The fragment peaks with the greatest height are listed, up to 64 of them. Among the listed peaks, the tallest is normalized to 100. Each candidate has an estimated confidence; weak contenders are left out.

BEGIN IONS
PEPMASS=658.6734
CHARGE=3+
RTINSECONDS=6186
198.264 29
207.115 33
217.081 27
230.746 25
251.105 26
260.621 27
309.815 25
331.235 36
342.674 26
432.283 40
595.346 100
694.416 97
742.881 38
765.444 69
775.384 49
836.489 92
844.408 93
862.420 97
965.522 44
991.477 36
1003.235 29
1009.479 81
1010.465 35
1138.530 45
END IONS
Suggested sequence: KTLSESESFEAAVYTLAK
Conf.: 0.99
Molecular formula: C88H140N20O31
Mass error: -0.5 ppm
Share of listed intensity explained: 72%
Backbone bonds with an ion: 9 of 17
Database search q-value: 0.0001
Order not shown by the fragments: K1-E7, L16-K18
What each peak is: 595.346: y5; 694.416: y6; 862.420: b8; 844.408: b8-H2O; 836.489: y8; 1009.479: b9; 765.444: y7; 775.384: b7; 1138.530: b10; 432.283: y4; 991.477: b9-H2O; 331.235: y3; 217.081: internal SE

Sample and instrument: The biological material was derived from Mus musculus. The proteins underwent trypsin digestion. The peptide ions were fragmented by HCD; the mass spectrometer was Orbitrap Exploris 480.